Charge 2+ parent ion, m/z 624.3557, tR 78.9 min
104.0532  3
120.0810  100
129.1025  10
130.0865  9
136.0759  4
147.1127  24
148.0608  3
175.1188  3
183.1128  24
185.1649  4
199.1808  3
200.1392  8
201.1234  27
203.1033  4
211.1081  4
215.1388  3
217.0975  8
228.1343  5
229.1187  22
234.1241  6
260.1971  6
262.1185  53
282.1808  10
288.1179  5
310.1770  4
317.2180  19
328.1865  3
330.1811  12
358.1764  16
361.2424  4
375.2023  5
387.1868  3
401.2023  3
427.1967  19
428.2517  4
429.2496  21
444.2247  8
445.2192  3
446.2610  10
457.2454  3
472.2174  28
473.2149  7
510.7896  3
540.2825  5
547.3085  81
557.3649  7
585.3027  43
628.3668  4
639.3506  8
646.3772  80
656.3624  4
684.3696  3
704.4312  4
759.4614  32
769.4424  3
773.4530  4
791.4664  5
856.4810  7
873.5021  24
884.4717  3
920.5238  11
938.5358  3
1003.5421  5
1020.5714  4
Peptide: QVFNLVTEGIK, probability 0.99
Molecular formula: C57H94N14O17 | Calculated mass: 1246.6921 Da | Error: +3.8 ppm | Bonds covered: 9 of 10 | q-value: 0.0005 | Source protein: Fatty acid synthase (PSYICH_LOCUS15116, A0A9P0DBQ1) | Protein positions: 1700-1710 | Neutral mass: 1246.697 Da
Assignments:
- 120.0810: imm. F
- 547.3085: y5
- 646.3772: y6
- 262.1185: int. FN
- 585.3027: b5-17
- 759.4614: y7
- 472.2174: b4-17
- 201.1234: int. VT
- 873.5021: y8
- 183.1128: int. VT-18
- 147.1127: y1
- 317.2180: y3
- 358.1764: b3-17
- 446.2610: y4
- 129.1025: y1-18
- 130.0865: y1-17
- 200.1392: a2
- 856.4810: y8-17
- 260.1971: y2
- 234.1241: int. FN-28
- 228.1343: b2
- 375.2023: b3
- 288.1179: int. TEG
- 1003.5421: y9-17
- 1020.5714: y9
- 211.1081: b2-17
- 628.3668: y6-18
- 428.2517: y4-18
- 684.3696: b6-17
- 401.2023: int. TEGI
- 510.7896: y9^2
- 387.1868: int. VTEG

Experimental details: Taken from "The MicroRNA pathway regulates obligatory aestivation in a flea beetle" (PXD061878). The sample originates from Psylliodes chrysocephalus. Conditions of this sample: material: whole body, adult females (pool of 4). Peptides were produced with trypsin as the protease. MS instrument: Q Exactive | fragmentation: HCD.